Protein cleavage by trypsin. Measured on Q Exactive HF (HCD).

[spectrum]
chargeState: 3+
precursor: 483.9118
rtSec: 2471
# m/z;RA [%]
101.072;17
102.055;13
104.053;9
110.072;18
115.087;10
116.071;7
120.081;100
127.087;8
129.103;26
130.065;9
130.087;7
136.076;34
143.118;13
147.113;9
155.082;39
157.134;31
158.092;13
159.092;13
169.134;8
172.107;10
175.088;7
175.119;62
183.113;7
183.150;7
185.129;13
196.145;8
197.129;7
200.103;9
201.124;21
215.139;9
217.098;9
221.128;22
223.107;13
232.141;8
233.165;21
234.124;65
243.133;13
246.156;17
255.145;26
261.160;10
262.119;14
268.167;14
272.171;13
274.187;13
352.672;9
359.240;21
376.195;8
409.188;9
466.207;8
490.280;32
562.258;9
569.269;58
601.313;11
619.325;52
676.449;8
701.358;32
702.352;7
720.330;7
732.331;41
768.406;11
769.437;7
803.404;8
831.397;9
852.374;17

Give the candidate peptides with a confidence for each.
1) AERPDYVEMLAR | very high, 99%

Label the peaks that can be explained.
{"y1": 175.119, "y2": 246.156, "y3": 359.240, "y4": 490.280, "y5": 619.325, "b5": 569.269, "b6": 732.331, "b7": 831.397, "y1-NH3": 158.092, "y5-H2O": 601.313, "y6-NH3": 701.358, "a7": 803.404, "imm(E)": 102.055, "imm(M)": 104.053, "imm(Y)": 136.076}

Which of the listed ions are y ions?
y1, y2, y3, y4 and y5.